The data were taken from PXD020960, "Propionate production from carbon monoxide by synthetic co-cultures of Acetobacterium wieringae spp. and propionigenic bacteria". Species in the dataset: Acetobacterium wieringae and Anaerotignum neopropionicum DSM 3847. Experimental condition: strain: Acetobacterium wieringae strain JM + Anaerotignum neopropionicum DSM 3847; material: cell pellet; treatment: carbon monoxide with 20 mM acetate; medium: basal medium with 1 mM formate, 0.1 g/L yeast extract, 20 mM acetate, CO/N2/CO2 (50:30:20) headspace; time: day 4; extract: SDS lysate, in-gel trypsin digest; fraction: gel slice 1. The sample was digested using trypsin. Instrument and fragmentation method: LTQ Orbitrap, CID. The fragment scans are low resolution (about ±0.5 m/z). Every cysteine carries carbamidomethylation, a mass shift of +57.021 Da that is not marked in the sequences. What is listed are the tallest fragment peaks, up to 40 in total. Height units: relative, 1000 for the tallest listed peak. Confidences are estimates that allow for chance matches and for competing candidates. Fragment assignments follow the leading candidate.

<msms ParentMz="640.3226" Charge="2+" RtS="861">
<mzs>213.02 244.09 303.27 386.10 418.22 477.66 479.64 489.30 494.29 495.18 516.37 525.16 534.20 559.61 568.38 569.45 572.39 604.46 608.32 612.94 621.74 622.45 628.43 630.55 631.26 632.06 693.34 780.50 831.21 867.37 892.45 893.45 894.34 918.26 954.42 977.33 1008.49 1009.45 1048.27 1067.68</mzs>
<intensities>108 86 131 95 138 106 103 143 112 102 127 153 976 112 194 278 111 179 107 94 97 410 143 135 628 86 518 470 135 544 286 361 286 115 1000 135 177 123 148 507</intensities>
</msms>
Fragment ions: y3 +AGR at 303.27, y4 +D at 418.22, y5 +A at 489.30, y7 +GM[+15.9949] at 693.34, y8 +S at 780.50, y9 +S at 867.37, y10 +S at 954.42, y10^2 at 477.66, y11 +I at 1067.68, y11^2 at 534.20, b6-H2O at 569.45, prec-H2O^2 at 631.26
Shortlist:
1) VIISSSGM[+15.9949]ADAGR (near certain, 99%)
Calculated mass: 1278.6238 Da
Precursor mass error: +5.3 ppm
Explained intensity: 56%
Bonds covered: 8 of 12
Order taken from the database: V1-I2, G7-M8, A11-R13